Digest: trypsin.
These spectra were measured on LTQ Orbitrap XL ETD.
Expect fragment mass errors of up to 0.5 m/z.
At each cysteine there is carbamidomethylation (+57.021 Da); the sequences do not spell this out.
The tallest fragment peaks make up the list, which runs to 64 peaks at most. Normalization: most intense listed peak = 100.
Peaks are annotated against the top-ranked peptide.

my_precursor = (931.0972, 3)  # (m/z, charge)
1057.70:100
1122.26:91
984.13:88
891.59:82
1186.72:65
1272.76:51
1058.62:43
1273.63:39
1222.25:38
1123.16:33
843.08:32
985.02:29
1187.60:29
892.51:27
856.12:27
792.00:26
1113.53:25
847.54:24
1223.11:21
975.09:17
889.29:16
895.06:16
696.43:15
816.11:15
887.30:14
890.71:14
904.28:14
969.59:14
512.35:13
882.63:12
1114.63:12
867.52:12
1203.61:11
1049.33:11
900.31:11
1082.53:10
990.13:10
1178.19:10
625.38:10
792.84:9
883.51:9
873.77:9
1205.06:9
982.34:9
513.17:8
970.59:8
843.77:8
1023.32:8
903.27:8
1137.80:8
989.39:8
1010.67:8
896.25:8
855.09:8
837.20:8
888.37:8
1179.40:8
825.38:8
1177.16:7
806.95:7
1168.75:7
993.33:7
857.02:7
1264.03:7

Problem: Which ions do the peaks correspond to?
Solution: 1057.70 is y(18) 2+ | 1122.26 is y(19) 2+ | 984.13 is y(17) 2+ | 891.59 is y(15) 2+ | 1186.72 is y(20) 2+ | 1272.76 is y(22) 2+ | 1222.25 is y(21) 2+ | 856.12 is y(14) 2+ | 792.00 is y(13) 2+ | 696.43 is y(6) | 969.59 is y(8) | 512.35 is y(4) | 882.63 is y(7) or y(15)-H2O 2+ | 1082.53 is y(9) | 625.38 is y(5) | 970.59 is y(8) isotope | 825.38 is b(7) | 993.33 is b(9)-NH3

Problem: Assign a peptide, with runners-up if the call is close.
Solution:
#1 SCTAEEFNAAQNQEELSWALSHLR - high

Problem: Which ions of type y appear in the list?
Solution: y4, y5, y6, y8, y9, y13, y14, y15, y17, y18, y19, y20, y21 and y22.